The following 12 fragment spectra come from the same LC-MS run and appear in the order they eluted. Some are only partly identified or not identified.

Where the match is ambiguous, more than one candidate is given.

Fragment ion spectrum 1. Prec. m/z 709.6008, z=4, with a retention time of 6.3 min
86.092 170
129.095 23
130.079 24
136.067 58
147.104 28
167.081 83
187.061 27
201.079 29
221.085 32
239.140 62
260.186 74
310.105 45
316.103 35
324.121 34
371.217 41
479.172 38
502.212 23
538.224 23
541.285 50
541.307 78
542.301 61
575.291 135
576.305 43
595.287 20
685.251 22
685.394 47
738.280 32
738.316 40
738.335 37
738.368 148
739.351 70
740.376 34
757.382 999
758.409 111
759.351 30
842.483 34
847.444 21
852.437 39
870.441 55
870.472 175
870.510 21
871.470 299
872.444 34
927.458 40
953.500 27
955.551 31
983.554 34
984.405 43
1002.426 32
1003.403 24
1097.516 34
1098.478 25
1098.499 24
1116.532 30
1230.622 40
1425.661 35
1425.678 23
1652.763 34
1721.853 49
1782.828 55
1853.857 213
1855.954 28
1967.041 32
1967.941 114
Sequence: VRLGDTDLIAEVEH[Carbamidomethyl]DYTIYGEELK (speculative); alternatively VRLGDTDLIAEVE[Carbamidomethyl]HDYTIYGEELK (speculative); alternatively VRLGDTDLIAEVEHD[Carbamidomethyl]YTIYGEELK (speculative)
The doubt is over which residue is modified.
Peaks accounted for (best match):
  738.368 y6
  1652.763 y13
  1097.516 y18(2+)
  541.307 b5
  757.382 b7
  870.472 b8
  983.554 b9
  1967.941 b17-17
  955.551 a9
  479.172 int(YGEE)
  538.224 int(VEH[Carbamidomethyl]D)

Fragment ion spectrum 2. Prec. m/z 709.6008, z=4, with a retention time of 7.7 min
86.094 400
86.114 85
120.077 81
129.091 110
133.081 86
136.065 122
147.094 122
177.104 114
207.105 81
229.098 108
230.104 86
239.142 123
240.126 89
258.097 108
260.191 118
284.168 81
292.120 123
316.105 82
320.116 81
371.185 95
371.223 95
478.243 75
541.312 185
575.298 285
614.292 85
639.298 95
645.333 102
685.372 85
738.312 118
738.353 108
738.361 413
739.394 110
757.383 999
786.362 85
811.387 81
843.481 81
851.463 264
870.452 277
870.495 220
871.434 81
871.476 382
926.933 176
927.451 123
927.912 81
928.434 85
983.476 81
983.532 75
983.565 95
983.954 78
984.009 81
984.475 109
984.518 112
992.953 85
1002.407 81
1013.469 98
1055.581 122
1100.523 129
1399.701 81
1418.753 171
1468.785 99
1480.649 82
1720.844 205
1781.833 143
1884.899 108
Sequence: VRLGDTDLIAEVEH[Carbamidomethyl]DYTIYGEELK (speculative); alternatively VRLGDTDLIAE[Carbamidomethyl]VEHDYTIYGEELK (speculative); alternatively VRLGDTDLIAEVE[Carbamidomethyl]HDYTIYGEELK (speculative)
The doubt is over which residue is modified.
Peaks accounted for (best match):
  575.298 y5
  738.361 y6
  851.463 y7
  1781.833 y14
  926.933 y15(2+)
  983.476 y16(2+)
  541.312 b5
  757.383 b7
  870.452 b8
  983.565 b9
  1720.844 b15
  371.223 y3-18
  120.077 b2-17(2+)
  984.475 b17-17(2+)
  86.094 Imm-L/I

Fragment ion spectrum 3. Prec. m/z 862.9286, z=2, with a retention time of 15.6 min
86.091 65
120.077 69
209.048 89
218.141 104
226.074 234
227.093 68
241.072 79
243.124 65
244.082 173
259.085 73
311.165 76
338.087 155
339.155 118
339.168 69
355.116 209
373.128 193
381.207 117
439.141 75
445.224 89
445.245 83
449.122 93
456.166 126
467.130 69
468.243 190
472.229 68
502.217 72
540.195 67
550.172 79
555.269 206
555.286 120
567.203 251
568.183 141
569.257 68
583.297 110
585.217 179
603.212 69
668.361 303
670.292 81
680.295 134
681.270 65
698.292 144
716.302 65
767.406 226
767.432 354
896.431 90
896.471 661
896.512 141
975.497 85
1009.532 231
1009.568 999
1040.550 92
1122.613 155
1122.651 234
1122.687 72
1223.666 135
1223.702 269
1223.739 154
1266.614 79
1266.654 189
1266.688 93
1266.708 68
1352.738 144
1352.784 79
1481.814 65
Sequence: ENEETIIEVLSSYAK (fair)
Peaks accounted for:
  381.207 y3
  468.243 y4
  555.269 y5
  668.361 y6
  767.432 y7
  896.471 y8
  1009.568 y9
  1122.651 y10
  1223.702 y11
  1352.738 y12
  373.128 b3
  716.302 b6
  585.217 b5-18
  698.292 b6-18

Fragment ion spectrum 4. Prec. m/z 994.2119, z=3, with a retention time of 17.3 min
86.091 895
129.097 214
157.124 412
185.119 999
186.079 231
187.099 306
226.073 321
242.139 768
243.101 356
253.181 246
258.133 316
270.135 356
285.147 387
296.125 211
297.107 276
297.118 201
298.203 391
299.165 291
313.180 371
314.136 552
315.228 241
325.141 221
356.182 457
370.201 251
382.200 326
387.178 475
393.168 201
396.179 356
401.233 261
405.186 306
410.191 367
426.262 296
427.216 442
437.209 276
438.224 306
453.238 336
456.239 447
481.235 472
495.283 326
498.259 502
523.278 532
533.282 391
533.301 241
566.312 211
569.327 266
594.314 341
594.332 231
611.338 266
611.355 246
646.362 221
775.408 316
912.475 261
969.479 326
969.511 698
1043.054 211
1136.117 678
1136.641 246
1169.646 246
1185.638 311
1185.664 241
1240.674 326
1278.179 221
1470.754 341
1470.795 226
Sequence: IALQNAVSVSSLLLTTEATVH[Carbamidomethyl]EIKEEK (speculative); alternatively IALQNAVSVSSLLLTTEATVHE[Carbamidomethyl]IKEEK (speculative)
The doubt is over which residue is modified.
Peaks accounted for (best match):
  533.301 y4
  775.408 y6
  969.511 y7
  1169.646 y9
  1240.674 y10
  1470.754 y12
  1043.054 y18(2+)
  1136.117 y20(2+)
  1185.638 y21(2+)
  1278.179 y23(2+)
  611.355 b6
  523.278 b5-17
  594.332 b6-17

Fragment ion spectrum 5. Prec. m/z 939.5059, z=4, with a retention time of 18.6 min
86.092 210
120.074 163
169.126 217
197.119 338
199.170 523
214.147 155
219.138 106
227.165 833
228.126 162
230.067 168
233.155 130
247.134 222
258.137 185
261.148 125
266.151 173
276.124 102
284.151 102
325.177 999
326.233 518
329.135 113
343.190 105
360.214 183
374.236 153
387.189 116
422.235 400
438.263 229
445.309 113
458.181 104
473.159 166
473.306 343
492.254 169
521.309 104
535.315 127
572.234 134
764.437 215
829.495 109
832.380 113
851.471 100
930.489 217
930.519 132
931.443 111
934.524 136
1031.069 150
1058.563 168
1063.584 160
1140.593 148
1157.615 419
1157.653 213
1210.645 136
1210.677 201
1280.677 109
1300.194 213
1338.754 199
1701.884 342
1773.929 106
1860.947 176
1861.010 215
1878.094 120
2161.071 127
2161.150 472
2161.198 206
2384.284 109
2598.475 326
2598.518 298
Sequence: LIVFLNENN[Deamidated]VPVQLTSISAPEHKFEGLTQIFQK (tentative); alternatively LIVFLNEN[Deamidated]NVPVQLTSISAPEHKFEGLTQIFQK (speculative); alternatively LIVFLN[Deamidated]ENNVPVQLTSISAPEHKFEGLTQIFQK (speculative)
The doubt is over which residue is modified.
Protein match: Bacterial non-heme ferritin (ftnA, P52093)
Peaks accounted for (best match):
  422.235 y3
  535.315 y4
  764.437 y6
  934.524 y8
  1063.584 y9
  1210.645 y10
  1338.754 y11
  1701.884 y14
  930.489 y16(2+)
  2161.150 y19
  473.306 b4
  829.495 b7
  1058.563 b9
  1157.615 b10
  2384.284 y21-18
  1140.593 b10-17
  492.254 int(PEHK)

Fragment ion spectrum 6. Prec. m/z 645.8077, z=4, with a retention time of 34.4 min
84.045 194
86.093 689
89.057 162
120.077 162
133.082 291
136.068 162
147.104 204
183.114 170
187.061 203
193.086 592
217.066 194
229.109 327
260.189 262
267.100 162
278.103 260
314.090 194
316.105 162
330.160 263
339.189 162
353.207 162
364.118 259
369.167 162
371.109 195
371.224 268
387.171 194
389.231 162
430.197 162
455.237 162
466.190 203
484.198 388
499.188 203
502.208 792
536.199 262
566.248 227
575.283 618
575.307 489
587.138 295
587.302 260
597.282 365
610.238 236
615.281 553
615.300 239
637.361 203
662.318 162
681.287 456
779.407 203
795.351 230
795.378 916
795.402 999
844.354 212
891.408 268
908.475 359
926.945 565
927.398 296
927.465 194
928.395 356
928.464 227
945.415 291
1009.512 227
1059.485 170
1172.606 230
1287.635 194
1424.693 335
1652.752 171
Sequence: LGDTDLIAEVEHDYTIYGE[Carbamidomethyl]ELK (speculative); alternatively LGDTDLIAEVEHDYTIYGEE[Carbamidomethyl]LK (speculative); alternatively LGDTDLIAEVEHDYTIYGEELK[Carbamidomethyl] (speculative)
The doubt is over which residue is modified.
Peaks accounted for (best match):
  575.307 y4
  795.378 y6
  908.475 y7
  1009.512 y8
  1172.606 y9
  1287.635 y10
  1424.693 y11
  1652.752 y13
  891.408 y14(2+)
  926.945 y15(2+)
  502.208 b5
  615.300 b6
  928.464 b9
  371.224 y3-18
  484.198 b5-18
  597.282 b6-18
  587.302 a6
  536.199 int(YGE[Carbamidomethyl]E)
  84.045 Imm-E-18

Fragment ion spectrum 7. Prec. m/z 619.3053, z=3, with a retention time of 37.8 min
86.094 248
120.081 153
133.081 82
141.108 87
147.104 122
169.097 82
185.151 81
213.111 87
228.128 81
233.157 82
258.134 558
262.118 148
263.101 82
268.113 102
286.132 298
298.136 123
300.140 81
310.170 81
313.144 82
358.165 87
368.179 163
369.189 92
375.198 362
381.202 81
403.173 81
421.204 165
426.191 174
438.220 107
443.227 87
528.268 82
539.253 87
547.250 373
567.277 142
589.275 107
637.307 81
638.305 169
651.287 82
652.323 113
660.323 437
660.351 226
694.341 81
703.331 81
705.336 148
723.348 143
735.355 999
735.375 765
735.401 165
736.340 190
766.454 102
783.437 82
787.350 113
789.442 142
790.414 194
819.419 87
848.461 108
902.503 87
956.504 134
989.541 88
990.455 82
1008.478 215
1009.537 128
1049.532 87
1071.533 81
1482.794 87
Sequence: [Carbamidomethyl]-DIFNLFNSIPAEQYK (fair)
Peaks accounted for:
  567.277 y4
  638.305 y5
  735.375 y6
  848.461 y7
  1049.532 y9
  547.250 b4
  660.323 b5
  1008.478 b8
  421.204 y3-17
  990.455 b8-18
  86.094 Imm-L/I
  120.081 Imm-F

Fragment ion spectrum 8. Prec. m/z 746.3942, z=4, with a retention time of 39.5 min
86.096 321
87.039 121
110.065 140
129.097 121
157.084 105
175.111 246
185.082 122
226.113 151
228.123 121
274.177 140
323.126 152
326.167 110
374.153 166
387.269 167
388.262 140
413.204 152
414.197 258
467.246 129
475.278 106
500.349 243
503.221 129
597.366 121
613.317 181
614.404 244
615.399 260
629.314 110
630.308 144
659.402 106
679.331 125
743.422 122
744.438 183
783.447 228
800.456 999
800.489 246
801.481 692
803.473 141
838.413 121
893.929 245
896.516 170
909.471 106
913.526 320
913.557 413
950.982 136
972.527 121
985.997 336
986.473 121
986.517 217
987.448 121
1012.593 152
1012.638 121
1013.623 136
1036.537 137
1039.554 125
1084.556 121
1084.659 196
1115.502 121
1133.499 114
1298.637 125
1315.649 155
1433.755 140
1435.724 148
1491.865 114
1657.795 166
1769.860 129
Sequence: SPLDNKPFEEYLHSQ[Deamidated]IAVIGENILVR (tentative); alternatively SPLDN[Deamidated]KPFEEYLHSQIAVIGENILVR (speculative); alternatively SPLDNKPFEEYLHSQIAVIGENILVR with an M+1 precursor (speculative)
Protein match: Elongation factor Ts (tsf, P55975)
Peaks accounted for (best match):
  387.269 y3
  500.349 y4
  614.404 y5
  800.456 y7
  913.557 y8
  1012.638 y9
  913.526 y16(2+)
  413.204 b4
  1657.795 b14
  893.929 b15(2+)
  985.997 b17(2+)
  1298.637 b23(2+)
  597.366 y5-17
  783.447 y7-17
  896.516 y8-17
  414.197 int(IGEN)
  86.096 Imm-L/I

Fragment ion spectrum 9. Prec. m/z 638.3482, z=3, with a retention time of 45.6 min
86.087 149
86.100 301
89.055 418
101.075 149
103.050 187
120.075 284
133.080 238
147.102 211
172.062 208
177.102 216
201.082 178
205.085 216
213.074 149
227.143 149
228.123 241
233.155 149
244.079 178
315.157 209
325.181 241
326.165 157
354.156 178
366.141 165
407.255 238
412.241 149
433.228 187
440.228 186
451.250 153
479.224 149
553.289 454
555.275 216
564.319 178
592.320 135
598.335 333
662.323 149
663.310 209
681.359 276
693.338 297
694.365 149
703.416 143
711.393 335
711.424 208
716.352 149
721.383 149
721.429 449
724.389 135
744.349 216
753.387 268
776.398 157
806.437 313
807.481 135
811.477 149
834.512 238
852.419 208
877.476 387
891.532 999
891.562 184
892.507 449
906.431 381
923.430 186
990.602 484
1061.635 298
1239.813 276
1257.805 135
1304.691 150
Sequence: GN[Deamidated]PGGLLNQAVGLSNLFIK (fair); alternatively GNPGGLLN[Deamidated]QAVGLSNLFIK (speculative)
The doubt is over which residue is modified.
Peaks accounted for (best match):
  721.429 y6
  834.512 y7
  891.532 y8
  990.602 y9
  1061.635 y10
  852.419 b9
  703.416 y6-18
  366.141 b5-18
  479.224 b6-18
  592.320 b7-18
  906.431 b10-17

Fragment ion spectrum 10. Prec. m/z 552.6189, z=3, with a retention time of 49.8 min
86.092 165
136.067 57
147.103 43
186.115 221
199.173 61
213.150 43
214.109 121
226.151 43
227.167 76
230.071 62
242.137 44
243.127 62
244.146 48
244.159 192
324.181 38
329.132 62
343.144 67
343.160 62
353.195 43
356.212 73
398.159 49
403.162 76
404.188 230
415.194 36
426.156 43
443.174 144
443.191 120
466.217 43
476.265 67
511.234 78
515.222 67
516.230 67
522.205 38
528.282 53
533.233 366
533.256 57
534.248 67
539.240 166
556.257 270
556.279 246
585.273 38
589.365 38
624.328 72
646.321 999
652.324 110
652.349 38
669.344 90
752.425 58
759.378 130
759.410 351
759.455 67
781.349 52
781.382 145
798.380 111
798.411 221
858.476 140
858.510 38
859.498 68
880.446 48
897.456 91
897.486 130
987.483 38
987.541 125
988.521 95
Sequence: [Carbamidomethyl]-GVDNLLEVLLEC[Carbamidomethyl]PK (fair)
Peaks accounted for:
  533.233 y4
  646.321 y5
  759.410 y6
  858.476 y7
  443.191 b4
  556.279 b5
  669.344 b6
  798.411 b7
  897.456 b8
  515.222 y4-18
  426.156 b4-17
  539.240 b5-17
  652.324 b6-17
  781.382 b7-17
  880.446 b8-17
  415.194 a4
  528.282 a5
  343.160 int(DNL)
  403.162 int(LEC[Carbamidomethyl])

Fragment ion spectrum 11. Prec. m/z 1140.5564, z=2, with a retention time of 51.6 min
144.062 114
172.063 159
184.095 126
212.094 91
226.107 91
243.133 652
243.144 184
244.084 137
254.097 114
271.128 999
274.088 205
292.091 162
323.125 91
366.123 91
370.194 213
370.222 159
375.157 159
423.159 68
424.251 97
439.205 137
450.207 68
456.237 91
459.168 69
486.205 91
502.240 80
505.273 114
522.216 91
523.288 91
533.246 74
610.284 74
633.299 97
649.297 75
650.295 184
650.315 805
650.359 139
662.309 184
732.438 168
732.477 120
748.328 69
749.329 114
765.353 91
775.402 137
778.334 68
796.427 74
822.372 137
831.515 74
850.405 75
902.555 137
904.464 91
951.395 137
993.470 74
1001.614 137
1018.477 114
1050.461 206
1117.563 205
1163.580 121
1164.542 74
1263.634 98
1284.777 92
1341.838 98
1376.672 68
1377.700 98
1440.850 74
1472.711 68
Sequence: [Carbamidomethyl]-NVVYEIENVLVEGDPNYEK (fair)
Peaks accounted for:
  650.315 y5
  765.353 y6
  822.372 y7
  951.395 y8
  1050.461 y9
  1163.580 y10
  1376.672 y12
  662.309 b5
  775.402 b6
  1018.477 b8
  1117.563 b9
  633.299 y5-17
  748.328 y6-17
  243.144 a2

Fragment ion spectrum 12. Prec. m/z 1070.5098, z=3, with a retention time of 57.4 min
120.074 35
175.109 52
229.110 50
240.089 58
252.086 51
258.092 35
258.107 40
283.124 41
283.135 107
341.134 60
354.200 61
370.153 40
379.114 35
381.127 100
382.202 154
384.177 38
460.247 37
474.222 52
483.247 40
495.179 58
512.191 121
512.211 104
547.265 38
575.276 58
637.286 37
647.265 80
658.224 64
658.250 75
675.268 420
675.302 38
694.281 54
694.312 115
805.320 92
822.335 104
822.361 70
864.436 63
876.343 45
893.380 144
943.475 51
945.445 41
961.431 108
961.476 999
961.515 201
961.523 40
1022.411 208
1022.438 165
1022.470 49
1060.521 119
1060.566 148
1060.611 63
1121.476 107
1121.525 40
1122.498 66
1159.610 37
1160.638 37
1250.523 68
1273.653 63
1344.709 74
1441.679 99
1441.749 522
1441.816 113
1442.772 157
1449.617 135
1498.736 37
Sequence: [Carbamidomethyl]-NPENYFAEVEQAAFTPANVVPGIGYSPDR (fair); alternatively NPE[Carbamidomethyl]NYFAEVEQAAFTPANVVPGIGYSPDR (speculative)
The doubt is over which residue is modified.
Peaks accounted for (best match):
  474.222 y4
  637.286 y5
  694.312 y6
  864.436 y8
  961.476 y9
  1159.610 y11
  1273.653 y12
  1344.709 y13
  1441.749 y14
  512.211 b4
  675.268 b5
  822.335 b6
  893.380 b7
  1022.411 b8
  1121.476 b9
  1250.523 b10
  1449.617 b12
  943.475 y9-18
  495.179 b4-17
  658.250 b5-17
  805.320 b6-17
  876.343 b7-17
  258.107 int(EQ)
  575.276 int(PGIGYS)

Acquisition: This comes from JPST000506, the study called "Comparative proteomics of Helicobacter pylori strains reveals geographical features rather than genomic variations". Conditions of this sample: organism: Helicobacter pylori. The protease used was trypsin.